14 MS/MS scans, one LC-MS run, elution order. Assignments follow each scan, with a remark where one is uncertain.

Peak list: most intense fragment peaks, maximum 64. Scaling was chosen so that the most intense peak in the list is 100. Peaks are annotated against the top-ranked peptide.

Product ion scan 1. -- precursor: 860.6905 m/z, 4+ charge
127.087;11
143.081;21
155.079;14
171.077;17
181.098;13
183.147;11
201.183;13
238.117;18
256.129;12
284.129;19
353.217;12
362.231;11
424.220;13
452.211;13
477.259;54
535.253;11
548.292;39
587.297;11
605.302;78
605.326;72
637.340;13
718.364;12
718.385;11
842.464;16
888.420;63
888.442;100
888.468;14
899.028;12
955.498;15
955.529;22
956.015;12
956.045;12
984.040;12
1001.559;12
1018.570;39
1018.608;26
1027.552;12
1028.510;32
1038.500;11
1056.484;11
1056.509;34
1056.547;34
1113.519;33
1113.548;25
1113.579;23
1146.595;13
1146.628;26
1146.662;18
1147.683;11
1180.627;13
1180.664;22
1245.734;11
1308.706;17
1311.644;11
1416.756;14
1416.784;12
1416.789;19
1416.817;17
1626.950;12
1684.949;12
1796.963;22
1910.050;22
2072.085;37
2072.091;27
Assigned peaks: 548.29 y_10(2+) | 1056.51 y_20(2+) | 1113.55 y_21(2+) | 1311.64 y_25-NH3(2+) | 1910.05 b_16
Proposed peptide: (+304.21)-NTPSPVSLNNVSPINAMGSC(+57.02)NNGPVTIPQR - 30%; else (+304.21)-GASPPHFPSPDRAEWTWGVPFPLTGGRAGS as its M+1 isotope - 10%
Different peptides fit this precursor.

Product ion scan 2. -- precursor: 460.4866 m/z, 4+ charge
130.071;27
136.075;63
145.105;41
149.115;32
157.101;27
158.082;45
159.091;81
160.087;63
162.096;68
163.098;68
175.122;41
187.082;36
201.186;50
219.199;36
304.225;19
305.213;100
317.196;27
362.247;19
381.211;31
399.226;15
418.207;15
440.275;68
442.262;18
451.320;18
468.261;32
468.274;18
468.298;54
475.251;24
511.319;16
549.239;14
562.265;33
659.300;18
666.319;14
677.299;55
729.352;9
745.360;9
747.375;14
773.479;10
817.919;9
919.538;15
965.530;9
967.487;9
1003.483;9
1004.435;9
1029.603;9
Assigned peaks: 136.08 immonium Y | 159.09 immonium W | 175.12 y_1 | 305.21 cleaved tag | 440.28 a_1 | 468.27 b_1 | 475.25 y_4 | 562.27 y_5 | 659.30 y_6-H2O | 677.30 y_6
Proposed peptide: (+304.21)-YM(+15.99)DK(+304.21)DSGGWR - 60%

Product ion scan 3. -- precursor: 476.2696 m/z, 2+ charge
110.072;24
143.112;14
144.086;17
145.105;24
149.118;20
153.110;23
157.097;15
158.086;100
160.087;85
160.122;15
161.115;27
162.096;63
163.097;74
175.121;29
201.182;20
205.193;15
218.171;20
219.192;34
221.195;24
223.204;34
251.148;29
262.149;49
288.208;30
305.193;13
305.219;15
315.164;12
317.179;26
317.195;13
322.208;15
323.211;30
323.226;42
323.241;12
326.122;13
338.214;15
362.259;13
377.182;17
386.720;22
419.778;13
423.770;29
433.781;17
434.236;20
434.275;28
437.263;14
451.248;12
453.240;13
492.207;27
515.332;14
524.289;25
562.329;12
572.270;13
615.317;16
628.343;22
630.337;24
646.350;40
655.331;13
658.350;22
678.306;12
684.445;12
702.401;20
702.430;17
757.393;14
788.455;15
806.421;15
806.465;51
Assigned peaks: none made
Proposed peptide: unknown

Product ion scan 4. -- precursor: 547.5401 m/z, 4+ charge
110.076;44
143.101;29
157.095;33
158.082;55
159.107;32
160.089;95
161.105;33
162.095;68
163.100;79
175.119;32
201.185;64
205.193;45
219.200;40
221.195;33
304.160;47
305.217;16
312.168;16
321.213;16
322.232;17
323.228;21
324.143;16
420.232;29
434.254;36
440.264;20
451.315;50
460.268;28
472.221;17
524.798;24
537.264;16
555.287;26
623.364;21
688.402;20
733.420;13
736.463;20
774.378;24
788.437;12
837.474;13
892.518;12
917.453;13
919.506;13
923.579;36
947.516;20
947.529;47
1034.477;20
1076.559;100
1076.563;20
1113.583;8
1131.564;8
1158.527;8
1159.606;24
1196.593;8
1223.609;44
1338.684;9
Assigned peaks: 434.25 y_5(2+) | 451.32 y_1 | 623.36 y_3 | 736.46 y_4 | 774.38 b_11-NH3(2+) | 947.52 b_6 | 1076.56 b_7 | 1159.61 b_8-CH4SO | 1223.61 b_8
Proposed peptide: (+304.21)-RVGNSEEM(+15.99)PMIGDK(+304.21) - 65%; else (+304.21)-RVGNSEEMPM(+15.99)IGDK(+304.21) - 10%
Same sequence; the site is what is uncertain.

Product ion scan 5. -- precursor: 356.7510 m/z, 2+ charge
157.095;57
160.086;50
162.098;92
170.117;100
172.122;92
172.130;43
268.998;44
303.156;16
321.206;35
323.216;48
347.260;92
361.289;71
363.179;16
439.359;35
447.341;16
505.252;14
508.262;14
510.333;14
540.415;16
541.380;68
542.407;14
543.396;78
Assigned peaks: none made
Proposed peptide: no confident match

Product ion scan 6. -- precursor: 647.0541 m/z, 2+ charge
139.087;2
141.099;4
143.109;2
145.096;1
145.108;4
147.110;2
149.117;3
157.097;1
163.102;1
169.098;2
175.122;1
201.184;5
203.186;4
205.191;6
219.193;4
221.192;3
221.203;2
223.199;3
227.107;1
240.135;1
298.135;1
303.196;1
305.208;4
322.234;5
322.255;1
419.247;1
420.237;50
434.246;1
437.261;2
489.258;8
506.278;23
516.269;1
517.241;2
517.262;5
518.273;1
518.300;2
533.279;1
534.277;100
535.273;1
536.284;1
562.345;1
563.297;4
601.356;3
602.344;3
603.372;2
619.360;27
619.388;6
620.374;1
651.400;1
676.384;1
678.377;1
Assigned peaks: none made
Proposed peptide: none found

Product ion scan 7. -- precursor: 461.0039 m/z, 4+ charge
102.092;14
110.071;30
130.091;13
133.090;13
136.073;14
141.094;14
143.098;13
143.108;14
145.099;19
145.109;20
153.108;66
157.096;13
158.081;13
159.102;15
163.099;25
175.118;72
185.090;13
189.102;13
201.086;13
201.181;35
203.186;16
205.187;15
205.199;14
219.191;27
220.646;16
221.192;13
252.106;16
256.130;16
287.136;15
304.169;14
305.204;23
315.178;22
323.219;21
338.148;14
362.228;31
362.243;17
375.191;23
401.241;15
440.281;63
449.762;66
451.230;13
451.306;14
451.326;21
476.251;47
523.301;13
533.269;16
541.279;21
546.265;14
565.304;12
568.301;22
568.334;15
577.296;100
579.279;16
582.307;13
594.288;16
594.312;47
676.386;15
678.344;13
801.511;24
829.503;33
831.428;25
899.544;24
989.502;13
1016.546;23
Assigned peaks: none made
Proposed peptide: unassigned

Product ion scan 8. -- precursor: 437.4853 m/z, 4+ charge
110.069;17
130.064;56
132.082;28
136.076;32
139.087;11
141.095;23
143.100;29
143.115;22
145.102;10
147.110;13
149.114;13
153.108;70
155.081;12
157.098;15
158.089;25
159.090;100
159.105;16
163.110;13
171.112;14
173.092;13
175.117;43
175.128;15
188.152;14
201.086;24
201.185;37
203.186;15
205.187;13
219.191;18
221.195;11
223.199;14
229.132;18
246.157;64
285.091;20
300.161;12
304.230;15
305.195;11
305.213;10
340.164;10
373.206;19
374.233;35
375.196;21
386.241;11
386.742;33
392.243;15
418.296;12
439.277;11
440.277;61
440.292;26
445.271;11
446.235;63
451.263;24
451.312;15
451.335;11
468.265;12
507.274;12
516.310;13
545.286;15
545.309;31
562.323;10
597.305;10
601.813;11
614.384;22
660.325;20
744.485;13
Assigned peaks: none made
Proposed peptide: no reliable match

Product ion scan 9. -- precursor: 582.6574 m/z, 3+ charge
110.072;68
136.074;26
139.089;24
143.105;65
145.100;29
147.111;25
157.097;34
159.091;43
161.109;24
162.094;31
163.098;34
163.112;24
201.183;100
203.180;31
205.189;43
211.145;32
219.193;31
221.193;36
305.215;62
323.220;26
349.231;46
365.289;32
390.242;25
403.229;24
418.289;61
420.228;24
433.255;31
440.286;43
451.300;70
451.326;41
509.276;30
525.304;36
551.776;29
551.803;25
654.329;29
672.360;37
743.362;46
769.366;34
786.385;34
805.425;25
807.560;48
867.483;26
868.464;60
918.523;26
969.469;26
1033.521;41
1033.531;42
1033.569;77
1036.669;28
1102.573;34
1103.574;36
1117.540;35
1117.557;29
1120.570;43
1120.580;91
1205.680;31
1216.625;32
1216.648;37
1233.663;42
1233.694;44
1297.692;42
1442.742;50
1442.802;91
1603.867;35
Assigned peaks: none made
Proposed peptide: not identified

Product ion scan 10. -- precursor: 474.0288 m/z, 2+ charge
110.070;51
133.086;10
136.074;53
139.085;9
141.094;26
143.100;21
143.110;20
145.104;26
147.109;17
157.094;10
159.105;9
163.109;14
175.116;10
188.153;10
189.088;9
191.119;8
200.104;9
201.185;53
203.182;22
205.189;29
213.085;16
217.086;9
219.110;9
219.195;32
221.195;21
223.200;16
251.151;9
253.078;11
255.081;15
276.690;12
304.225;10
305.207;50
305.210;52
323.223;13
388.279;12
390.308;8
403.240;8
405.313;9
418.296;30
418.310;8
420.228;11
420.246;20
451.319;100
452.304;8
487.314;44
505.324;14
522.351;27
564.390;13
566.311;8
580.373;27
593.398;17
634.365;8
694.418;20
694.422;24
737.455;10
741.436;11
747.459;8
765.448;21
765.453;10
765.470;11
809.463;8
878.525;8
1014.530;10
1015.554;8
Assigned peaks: none made
Proposed peptide: not identified

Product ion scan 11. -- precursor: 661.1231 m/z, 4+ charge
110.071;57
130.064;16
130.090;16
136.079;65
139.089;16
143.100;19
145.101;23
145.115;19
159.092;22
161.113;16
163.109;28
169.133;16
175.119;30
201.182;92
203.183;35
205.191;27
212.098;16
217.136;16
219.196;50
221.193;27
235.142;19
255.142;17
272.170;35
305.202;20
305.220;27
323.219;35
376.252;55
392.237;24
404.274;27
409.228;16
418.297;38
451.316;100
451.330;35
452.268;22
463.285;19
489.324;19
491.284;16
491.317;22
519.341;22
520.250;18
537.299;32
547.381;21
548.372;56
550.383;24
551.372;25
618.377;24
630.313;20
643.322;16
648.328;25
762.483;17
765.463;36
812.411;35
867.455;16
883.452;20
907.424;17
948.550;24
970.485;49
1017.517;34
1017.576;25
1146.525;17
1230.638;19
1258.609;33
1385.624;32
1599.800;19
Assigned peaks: none made
Proposed peptide: unassigned

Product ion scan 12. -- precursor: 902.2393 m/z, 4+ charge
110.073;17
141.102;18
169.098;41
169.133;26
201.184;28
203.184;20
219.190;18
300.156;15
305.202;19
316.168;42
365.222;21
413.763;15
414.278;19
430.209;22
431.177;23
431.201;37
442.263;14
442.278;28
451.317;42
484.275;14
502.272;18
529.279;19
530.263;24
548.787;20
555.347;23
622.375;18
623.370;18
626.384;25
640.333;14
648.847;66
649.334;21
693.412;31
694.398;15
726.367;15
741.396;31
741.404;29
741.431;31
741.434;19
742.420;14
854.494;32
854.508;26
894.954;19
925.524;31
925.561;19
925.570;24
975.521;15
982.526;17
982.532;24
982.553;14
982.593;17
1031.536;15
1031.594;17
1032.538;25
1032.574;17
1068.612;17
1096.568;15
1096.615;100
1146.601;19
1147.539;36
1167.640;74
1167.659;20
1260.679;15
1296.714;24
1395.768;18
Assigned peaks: none made
Proposed peptide: unassigned

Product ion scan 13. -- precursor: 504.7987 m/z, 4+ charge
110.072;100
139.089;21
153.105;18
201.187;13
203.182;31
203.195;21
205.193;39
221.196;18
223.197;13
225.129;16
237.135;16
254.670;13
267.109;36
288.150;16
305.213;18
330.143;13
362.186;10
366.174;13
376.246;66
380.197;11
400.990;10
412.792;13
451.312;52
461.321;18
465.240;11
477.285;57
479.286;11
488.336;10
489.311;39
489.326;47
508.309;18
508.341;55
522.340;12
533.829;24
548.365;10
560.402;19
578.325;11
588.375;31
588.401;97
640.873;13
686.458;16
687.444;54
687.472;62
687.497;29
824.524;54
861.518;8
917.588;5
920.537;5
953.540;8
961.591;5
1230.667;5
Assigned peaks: none made
Proposed peptide: no peptide assigned

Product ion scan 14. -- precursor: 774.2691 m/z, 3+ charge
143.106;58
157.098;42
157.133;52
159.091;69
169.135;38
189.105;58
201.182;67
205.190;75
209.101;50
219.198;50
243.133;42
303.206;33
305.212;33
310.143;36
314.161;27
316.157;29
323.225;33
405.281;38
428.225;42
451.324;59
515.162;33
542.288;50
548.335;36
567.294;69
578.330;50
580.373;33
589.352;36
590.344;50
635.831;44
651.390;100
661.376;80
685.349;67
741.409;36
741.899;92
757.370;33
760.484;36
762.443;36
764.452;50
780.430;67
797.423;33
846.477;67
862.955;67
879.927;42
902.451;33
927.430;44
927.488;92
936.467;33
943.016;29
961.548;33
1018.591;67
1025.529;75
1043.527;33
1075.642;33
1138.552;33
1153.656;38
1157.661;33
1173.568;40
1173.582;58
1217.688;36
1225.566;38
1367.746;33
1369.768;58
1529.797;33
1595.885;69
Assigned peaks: none made
Proposed peptide: no peptide assigned

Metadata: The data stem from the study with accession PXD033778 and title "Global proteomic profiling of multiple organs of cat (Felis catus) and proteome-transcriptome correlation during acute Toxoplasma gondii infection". The sample derives from Felis catus. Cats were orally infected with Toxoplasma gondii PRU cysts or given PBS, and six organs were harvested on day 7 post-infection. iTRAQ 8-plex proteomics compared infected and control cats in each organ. Sample details: time: 7 days post-infection. The proteins were cleaved with trypsin. These spectra were measured on TripleTOF 5600.